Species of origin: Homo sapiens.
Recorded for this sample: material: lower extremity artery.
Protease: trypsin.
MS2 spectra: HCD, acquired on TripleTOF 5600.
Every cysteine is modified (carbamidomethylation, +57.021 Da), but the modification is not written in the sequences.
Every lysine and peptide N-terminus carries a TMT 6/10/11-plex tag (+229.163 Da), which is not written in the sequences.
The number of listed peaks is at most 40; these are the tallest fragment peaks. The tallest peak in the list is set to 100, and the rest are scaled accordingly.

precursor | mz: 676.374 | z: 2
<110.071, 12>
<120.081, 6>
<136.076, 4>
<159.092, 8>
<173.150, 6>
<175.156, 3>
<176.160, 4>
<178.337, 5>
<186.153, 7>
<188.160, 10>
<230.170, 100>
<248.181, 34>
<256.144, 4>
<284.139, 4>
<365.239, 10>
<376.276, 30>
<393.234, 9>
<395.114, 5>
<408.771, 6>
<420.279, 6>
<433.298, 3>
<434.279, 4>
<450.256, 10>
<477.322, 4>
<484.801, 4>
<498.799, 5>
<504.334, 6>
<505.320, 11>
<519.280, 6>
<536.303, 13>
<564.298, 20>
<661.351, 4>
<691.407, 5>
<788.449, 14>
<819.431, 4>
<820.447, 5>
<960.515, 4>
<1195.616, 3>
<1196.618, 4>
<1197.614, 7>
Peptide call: YGNPWEK [0.99]
Modified residues: only the fixed ones | Elemental formula: C58[13C]8H96N12[15N]2O16 | Intensity explained: 57% | Bonds covered: 6 of 6 | Order taken from the database: none
Interpreted peaks: 136.076 (imm. Y), 159.092 (imm. W), 230.170 (whole tag), 365.239 (a1), 376.276 (y1), 393.234 (b1), 450.256 (b2), 505.320 (y2), 536.303 (a3), 564.298 (b3), 661.351 (b4), 788.449 (y4)